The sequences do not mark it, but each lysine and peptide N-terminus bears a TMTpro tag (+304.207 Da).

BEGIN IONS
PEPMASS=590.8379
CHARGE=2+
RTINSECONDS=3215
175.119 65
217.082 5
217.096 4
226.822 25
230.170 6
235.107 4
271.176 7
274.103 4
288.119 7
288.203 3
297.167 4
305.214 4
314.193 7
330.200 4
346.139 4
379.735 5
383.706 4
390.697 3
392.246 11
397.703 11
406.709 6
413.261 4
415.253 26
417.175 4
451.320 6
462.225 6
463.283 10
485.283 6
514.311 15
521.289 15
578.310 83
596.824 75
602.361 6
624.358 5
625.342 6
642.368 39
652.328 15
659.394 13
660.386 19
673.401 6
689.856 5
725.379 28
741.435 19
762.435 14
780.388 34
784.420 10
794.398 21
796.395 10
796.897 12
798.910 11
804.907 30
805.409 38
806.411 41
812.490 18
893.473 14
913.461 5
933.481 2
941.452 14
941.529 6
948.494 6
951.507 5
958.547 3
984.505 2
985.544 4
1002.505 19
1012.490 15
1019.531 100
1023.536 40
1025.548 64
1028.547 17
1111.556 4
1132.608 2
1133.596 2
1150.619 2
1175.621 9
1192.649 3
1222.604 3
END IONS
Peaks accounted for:
175.119: y1+
271.176: y2-NH3+
288.203: y2+
305.214: tag ion
392.246: b1+
521.289: b2+
652.328: b3+
660.386: y5+
780.388: b4+
893.473: b5+
Possible peptides:
1. SEMQIIR (prob. 0.98)
Molecular formula: C44[13C]7H90N12[15N]2O15S
Calculated monoisotopic mass: 1179.6606 Da
Explained intensity: 16%
Neutral mass: 1179.661 Da
Order not shown by the fragments: none

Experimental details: The protease here was trypsin. What were the spectra measured on? Orbitrap Fusion Lumos.